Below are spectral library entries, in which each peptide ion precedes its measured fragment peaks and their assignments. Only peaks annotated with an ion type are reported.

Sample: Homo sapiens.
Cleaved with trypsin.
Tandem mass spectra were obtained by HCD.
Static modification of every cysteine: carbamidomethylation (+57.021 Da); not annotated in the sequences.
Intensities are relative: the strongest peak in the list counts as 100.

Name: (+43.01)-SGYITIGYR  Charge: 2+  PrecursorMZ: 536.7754
{136.076, 62} [imm(Y)]
{170.056, 8} [b2-H2O]
{175.119, 9} [y1]
{323.135, 24} [a3]
{351.128, 23} [b3]
{378.176, 6} [y3-NH3]
{395.203, 22} [y3]
{464.222, 6} [b4]
{508.289, 22} [y4]
{592.305, 5} [y5-NH3]
{609.334, 100} [y5]
{722.418, 73} [y6]
{885.487, 9} [y7]
{942.505, 18} [y8]
Match probability: 0.99

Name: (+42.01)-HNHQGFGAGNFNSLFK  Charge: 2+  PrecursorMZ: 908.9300
{110.073, 20} [imm(H)]
{120.082, 24} [imm(F)]
{129.103, 29} [y1-H2O]
{147.114, 32} [y1]
{180.078, 57} [b1]
{252.111, 28} [internal-NH]
{294.122, 72} [b2]
{294.183, 93} [y2]
{403.185, 44} [a3]
{407.267, 27} [y3]
{431.181, 44} [b3]
{494.300, 40} [y4]
{531.732, 26} [b10^2]
{559.242, 61} [b4]
{616.267, 27} [b5]
{662.287, 48} [b12^2]
{696.799, 88} [b13-H2O^2]
{705.806, 63} [b13^2]
{735.337, 22} [a6]
{746.311, 28} [b6-NH3]
{753.339, 28} [b14-H2O^2]
{763.331, 37} [b6]
{899.924, 56} [p-H2O^2]
{900.423, 100} [p-NH3^2]
{926.480, 29} [y8]
{1054.538, 51} [y10]
{1062.452, 21} [b10]
{1258.627, 86} [y12]
{1369.660, 34} [y13-NH3]
Match probability: 0.99

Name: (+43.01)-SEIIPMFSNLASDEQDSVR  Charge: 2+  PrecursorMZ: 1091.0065
{201.105, 3} [internal-PM-CO]
{229.100, 5} [internal-PM]
{242.076, 29} [b2-H2O]
{260.087, 26} [b2]
{345.176, 27} [a3]
{361.218, 9} [y3]
{373.171, 100} [b3]
{376.168, 4} [internal-PMF]
{463.198, 3} [internal-PMFS]
{476.246, 3} [y4]
{486.255, 17} [b4]
{577.241, 2} [internal-PMFSN]
{604.305, 4} [y5]
{690.326, 8} [internal-PMFSNL]
{733.347, 9} [y6]
{839.375, 2} [y15-H2O^2]
{839.874, 4} [y15-NH3^2]
{904.926, 5} [y16^2]
{935.404, 17} [y8]
{1006.441, 19} [y9]
{1119.524, 5} [y10]
{1233.567, 6} [y11]
{1320.601, 15} [y12]
{1467.668, 9} [y13]
{1598.707, 3} [y14]
{1677.759, 3} [y15-H2O]
{1678.743, 5} [y15-NH3]
{1695.764, 97} [y15]
{1808.844, 4} [y16]
Match probability: 0.99

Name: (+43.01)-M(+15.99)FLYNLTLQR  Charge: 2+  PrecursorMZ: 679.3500
{120.081, 31} [imm(F)]
{136.075, 21} [imm(Y)]
{175.119, 21} [y1]
{191.048, 51} [b1]
{303.176, 5} [y2]
{338.117, 43} [b2]
{416.262, 11} [y3]
{451.203, 11} [b3]
{517.306, 23} [y4]
{630.389, 21} [y5]
{744.433, 42} [y6]
{890.474, 13} [y7-NH3]
{907.498, 100} [y7]
{1020.592, 26} [y8]
{1167.646, 43} [y9]
Match probability: 0.99

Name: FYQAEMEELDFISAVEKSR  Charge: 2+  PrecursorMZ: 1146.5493
{120.081, 18} [imm(F)]
{136.076, 22} [imm(Y)]
{175.119, 11} [y1]
{200.103, 14} [internal-QA]
{261.090, 9} [internal-EM]
{262.151, 19} [y2]
{283.144, 51} [a2]
{292.129, 21} [internal-YQ]
{311.138, 31} [b2]
{329.146, 20} [internal-QAE]
{390.136, 8} [internal-EME]
{390.245, 32} [y3]
{439.198, 51} [b3]
{510.236, 26} [b4]
{519.289, 46} [y4]
{618.358, 26} [y5]
{639.277, 29} [b5]
{689.395, 30} [y6]
{770.316, 12} [b6]
{776.427, 100} [y7]
{889.511, 43} [y8]
{899.361, 12} [b7]
{927.452, 13} [y16^2]
{982.475, 16} [y17-H2O^2]
{982.970, 25} [y17-NH3^2]
{991.483, 22} [y17^2]
{1028.398, 16} [b8]
{1036.579, 88} [y9]
{1137.534, 11} [p-H2O^2]
{1141.492, 9} [b9]
{1151.606, 88} [y10]
{1256.513, 11} [b10]
{1264.691, 59} [y11]
{1393.734, 64} [y12]
{1522.775, 65} [y13]
{1653.818, 57} [y14]
{1853.901, 25} [y16]
Match probability: 0.99